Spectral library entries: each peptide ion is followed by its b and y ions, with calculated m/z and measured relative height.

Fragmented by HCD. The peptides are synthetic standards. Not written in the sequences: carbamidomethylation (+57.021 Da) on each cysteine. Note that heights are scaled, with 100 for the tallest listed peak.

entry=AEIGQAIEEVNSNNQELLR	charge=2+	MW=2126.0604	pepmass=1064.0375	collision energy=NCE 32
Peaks
175.119 29 [y1]
201.087 38 [b2]
288.203 16 [y2]
314.171 21 [b3]
371.193 13 [b4]
401.287 21 [y3]
499.251 22 [b5]
530.330 13 [y4]
570.288 43 [b6]
658.388 10 [y5]
683.372 9 [b7]
772.431 16 [y6]
812.415 6 [b8]
886.474 18 [y7]
941.457 5 [b9]
973.506 41 [y8]
1040.526 3 [b10]
1087.549 97 [y9]
1154.569 1 [b11]
1186.617 53 [y10]
1315.660 57 [y11]
1444.703 100 [y12]
1557.787 45 [y13]
1628.824 35 [y14]
1756.882 2 [y15]
1813.904 6 [y16]
//

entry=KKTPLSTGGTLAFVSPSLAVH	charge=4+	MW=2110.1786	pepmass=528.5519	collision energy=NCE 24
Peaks
129.102 1 [b2^2]
156.077 4 [y1]
255.145 2 [y2]
284.694 1 [b5^2]
312.179 35 [y6^2]
326.182 3 [y3]
355.695 24 [y7^2]
378.734 1 [b7^2]
385.896 2 [b12^3]
405.229 2 [y8^2]
434.919 3 [b13^3]
439.266 3 [y4]
467.942 6 [b14^3]
478.764 2 [y9^2]
486.280 3 [b10^2]
496.952 13 [b15^3]
526.298 7 [y5]
542.822 9 [b11^2]
568.382 1 [b5]
578.340 54 [b12^2]
623.351 49 [y6]
651.874 100 [b13^2]
655.414 1 [b6]
701.409 34 [b14^2]
710.383 38 [y7]
728.893 1 [y15^2]
744.925 12 [b15^2]
809.452 7 [y8]
836.967 1 [b17^2]
956.520 1 [y9]
1027.557 1 [y10]
//

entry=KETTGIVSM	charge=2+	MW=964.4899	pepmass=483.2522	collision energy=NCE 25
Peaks
150.058 43 [y1]
237.090 100 [y2]
315.676 2 [b6^2]
336.159 8 [y3]
359.193 2 [b3]
365.211 6 [b7^2]
408.727 8 [b8^2]
460.240 2 [b4]
517.262 5 [b5]
630.346 47 [b6]
729.414 91 [b7]
816.446 28 [b8]
//

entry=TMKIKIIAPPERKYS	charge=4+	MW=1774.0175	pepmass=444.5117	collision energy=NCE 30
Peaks
106.050 5 [y1]
233.095 4 [b2]
269.113 2 [y2]
277.158 2 [y4^2]
292.824 1 [y7^3]
301.688 2 [b5^2]
354.198 1 [y9^3]
358.230 5 [b6^2]
361.190 3 [b3]
390.206 9 [y6^2]
391.892 1 [y10^3]
397.208 1 [y3]
414.772 1 [b7^2]
434.591 1 [y11^3]
438.732 100 [y7^2]
450.291 1 [b8^2]
472.285 1 [y12^3]
474.251 34 [y8^2]
514.984 18 [y13^3]
530.793 11 [y9^2]
553.309 2 [y4]
558.664 11 [y14^3]
587.335 6 [y10^2]
602.369 4 [b5]
651.382 5 [y11^2]
682.352 1 [y5]
707.924 3 [y12^2]
715.453 3 [b6]
779.405 27 [y6]
876.457 15 [y7]
899.575 1 [b8]
947.495 4 [y8]
1060.579 1 [y9]
1173.663 1 [y10]
//

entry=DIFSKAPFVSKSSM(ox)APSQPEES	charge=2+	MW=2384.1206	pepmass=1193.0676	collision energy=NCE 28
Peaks
229.118 13 [b2]
376.187 23 [b3]
461.188 100 [y4]
463.219 24 [b4]
589.246 7 [y5]
591.314 22 [b5]
662.351 83 [b6]
759.404 3 [b7]
773.331 53 [y7]
844.368 19 [y8]
898.948 4 [b17^2]
906.472 8 [b8]
961.962 7 [y18^2]
962.977 44 [b18^2]
991.404 4 [y9]
1005.540 24 [b9]
1011.504 3 [b19^2]
1076.025 14 [b20^2]
1079.012 7 [y20^2]
1092.572 6 [b10]
1135.554 9 [y21^2]
1140.546 37 [b21^2]
1165.468 3 [y11]
1220.667 7 [b11]
1293.563 4 [y12]
1307.699 4 [b12]
1380.595 7 [y13]
//

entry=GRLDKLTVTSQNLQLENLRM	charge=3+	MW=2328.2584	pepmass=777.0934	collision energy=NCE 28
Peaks
150.058 7 [y1]
306.159 16 [y2]
392.737 4 [b7^2]
419.243 10 [y3]
442.272 11 [b8^2]
452.239 4 [y7^2]
492.795 12 [b9^2]
508.781 5 [y8^2]
533.286 29 [y4]
536.311 8 [b10^2]
600.341 26 [b11^2]
657.362 65 [b12^2]
662.329 62 [y5]
673.348 5 [y11^2]
713.904 53 [b13^2]
775.413 93 [y6]
777.934 59 [b14^2]
784.468 12 [b7]
834.476 21 [b15^2]
883.536 19 [b8]
898.997 12 [b16^2]
903.472 100 [y7]
956.018 8 [b17^2]
984.584 7 [b9]
1012.560 10 [b18^2]
1016.556 41 [y8]
1071.616 12 [b10]
1130.599 41 [y9]
1199.674 6 [b11]
1258.657 15 [y10]
1345.689 18 [y11]
1446.737 11 [y12]
//

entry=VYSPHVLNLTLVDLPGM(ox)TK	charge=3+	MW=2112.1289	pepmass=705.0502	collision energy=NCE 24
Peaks
147.113 1 [y1]
248.160 2 [y2]
263.139 9 [b2]
275.139 4 [y5^2]
331.681 3 [y6^2]
350.171 4 [b3]
395.196 1 [y3]
438.728 6 [y8^2]
452.217 3 [y4]
455.743 2 [b8^2]
495.270 4 [y9^2]
512.285 7 [b9^2]
545.794 3 [y10^2]
549.270 100 [y5]
562.809 18 [b10^2]
584.283 2 [b5]
602.336 2 [y11^2]
619.351 21 [b11^2]
662.354 30 [y6]
668.885 9 [b12^2]
683.351 3 [b6]
726.398 22 [b13^2]
777.381 84 [y7]
782.940 3 [b14^2]
796.435 3 [b7]
833.963 1 [y15^2]
876.450 53 [y8]
882.490 2 [y16^2]
910.478 9 [b8]
926.006 6 [y17^2]
989.534 22 [y9]
1007.538 5 [y18^2]
1023.562 14 [b9]
1090.581 7 [y10]
1124.610 20 [b10]
1203.665 1 [y11]
1237.694 15 [b11]
1336.762 1 [b12]
1451.789 4 [b13]
1564.873 1 [b14]
//

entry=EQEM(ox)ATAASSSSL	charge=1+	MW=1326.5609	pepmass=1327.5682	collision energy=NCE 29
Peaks
258.108 19 [b2]
387.151 15 [b3]
480.230 9 [y5]
534.186 19 [b4]
551.267 15 [y6]
605.224 51 [b5]
622.304 20 [y7]
706.271 43 [b6]
723.352 20 [y8]
777.308 64 [b7]
794.389 18 [y9]
848.345 100 [b8]
935.378 31 [b9]
941.424 7 [y10]
1022.410 11 [b10]
1070.467 8 [y11]
1109.442 7 [b11]
1196.474 6 [b12]
//

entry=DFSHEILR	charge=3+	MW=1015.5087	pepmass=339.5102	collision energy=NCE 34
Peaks
175.119 86 [y1]
263.103 1 [b2]
288.203 52 [y2]
334.198 76 [y5^2]
377.714 55 [y6^2]
401.287 39 [y3]
530.330 100 [y4]
667.389 9 [y5]
754.421 2 [y6]
//

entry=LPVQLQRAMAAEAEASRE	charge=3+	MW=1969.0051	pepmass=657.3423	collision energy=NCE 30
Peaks
148.060 19 [y1]
211.144 23 [b2]
304.162 3 [y2]
310.213 8 [b3]
391.194 8 [y3]
418.261 4 [b7^2]
431.699 3 [y8^2]
438.271 11 [b4]
453.780 11 [b8^2]
462.231 19 [y4]
519.300 8 [b9^2]
551.355 4 [b5]
554.818 13 [b10^2]
590.337 9 [b11^2]
591.273 23 [y5]
646.307 13 [y12^2]
654.858 12 [b12^2]
662.310 34 [y6]
690.377 4 [b13^2]
710.336 23 [y13^2]
754.898 2 [b14^2]
766.878 39 [y14^2]
791.353 19 [y7]
830.907 100 [y15^2]
862.390 16 [y8]
880.441 83 [y16^2]
911.983 3 [b17^2]
928.968 47 [y17^2]
933.427 15 [y9]
1064.468 4 [y10]
1135.505 2 [y11]
//

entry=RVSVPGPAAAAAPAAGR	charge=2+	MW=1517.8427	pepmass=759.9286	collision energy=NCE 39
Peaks
175.119 43 [y1]
232.140 7 [y2]
256.177 3 [b2]
303.178 6 [y3]
343.209 10 [b3]
374.215 6 [y4]
382.724 19 [b8^2]
418.243 36 [b9^2]
442.277 18 [b4]
453.761 19 [b10^2]
462.257 2 [y11^2]
471.267 26 [y5]
489.280 6 [b11^2]
490.767 2 [y12^2]
524.799 2 [b12^2]
539.294 5 [y13^2]
542.305 10 [y6]
596.352 13 [b6]
613.342 11 [y7]
684.379 14 [y8]
755.416 16 [y9]
764.441 11 [b8]
826.453 4 [y10]
835.478 9 [b9]
906.516 9 [b10]
923.506 13 [y11]
977.553 16 [b11]
980.527 19 [y12]
1048.590 38 [b12]
1077.580 100 [y13]
1176.648 8 [y14]
1216.680 5 [b14]
1263.680 19 [y15]
1287.717 2 [b15]
1344.738 7 [b16]
1362.749 22 [y16]
//

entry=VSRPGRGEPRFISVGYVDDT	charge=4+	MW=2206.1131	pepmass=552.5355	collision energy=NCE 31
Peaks
120.066 32 [y1]
187.108 1 [b2]
235.092 13 [y2]
327.196 1 [b6^2]
343.209 2 [b3]
350.119 1 [y3]
355.706 1 [b7^2]
364.872 1 [b10^3]
420.228 13 [b8^2]
480.600 2 [b13^3]
513.623 4 [b14^3]
532.630 28 [b15^3]
586.985 80 [b16^3]
620.008 35 [b17^3]
620.339 40 [b11^2]
658.350 100 [b18^3]
696.692 74 [b19^3]
703.355 3 [y19^3]
720.397 1 [b13^2]
769.931 1 [b14^2]
798.442 8 [b15^2]
879.974 11 [b16^2]
//

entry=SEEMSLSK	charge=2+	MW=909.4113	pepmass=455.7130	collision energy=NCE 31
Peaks
147.113 31 [y1]
217.082 62 [b2]
234.145 46 [y2]
346.124 11 [b3]
347.229 8 [y3]
434.261 39 [y4]
565.301 32 [y5]
694.344 100 [y6]
823.387 8 [y7]
//

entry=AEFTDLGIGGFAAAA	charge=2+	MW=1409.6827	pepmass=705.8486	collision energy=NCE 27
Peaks
161.092 100 [y2]
201.087 49 [b2]
232.129 19 [y3]
303.166 12 [y4]
348.155 16 [b3]
449.203 16 [b4]
450.235 7 [y5]
507.256 6 [y6]
564.278 30 [y7]
677.314 36 [b6]
734.336 53 [b7]
847.420 49 [b8]
904.441 11 [b9]
961.463 35 [b10]
962.494 9 [y11]
1108.531 31 [b11]
1179.568 39 [b12]
1250.605 23 [b13]
//